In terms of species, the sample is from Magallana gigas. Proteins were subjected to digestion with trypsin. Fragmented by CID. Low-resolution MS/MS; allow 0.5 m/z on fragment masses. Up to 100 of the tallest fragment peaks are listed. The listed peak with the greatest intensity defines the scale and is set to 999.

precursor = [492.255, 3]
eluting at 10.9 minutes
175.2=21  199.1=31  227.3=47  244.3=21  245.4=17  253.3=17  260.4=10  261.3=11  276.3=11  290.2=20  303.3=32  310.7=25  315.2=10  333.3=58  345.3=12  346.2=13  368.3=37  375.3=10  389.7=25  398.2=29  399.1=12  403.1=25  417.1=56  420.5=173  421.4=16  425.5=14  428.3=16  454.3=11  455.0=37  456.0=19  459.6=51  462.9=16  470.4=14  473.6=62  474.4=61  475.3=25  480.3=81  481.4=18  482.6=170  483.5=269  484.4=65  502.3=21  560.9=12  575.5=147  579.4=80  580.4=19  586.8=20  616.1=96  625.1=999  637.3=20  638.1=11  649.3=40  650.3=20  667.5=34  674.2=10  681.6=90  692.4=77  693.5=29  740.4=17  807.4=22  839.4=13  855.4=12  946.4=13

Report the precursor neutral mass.
Take the m/z, subtract 1.00728, multiply what remains by 3, and you get 1473.743 Da.

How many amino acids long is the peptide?
13 residues long.

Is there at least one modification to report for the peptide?
None to report.

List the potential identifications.
ILVGNKDDDSDRK
Assignment confidence: 99%

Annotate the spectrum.
227.3 -> b(2), 303.3 -> y(2), 310.7 -> y(5)^2, 368.3 -> y(6)^2, 480.3 -> b(5)-17, 481.4 -> b(5)-17 13C, 575.5 -> y(10)^2, 586.8 -> b(11)^2, 616.1 -> y(11)-18^2, 625.1 -> y(11)^2, 681.6 -> y(12)^2

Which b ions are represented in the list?
b2 and b11.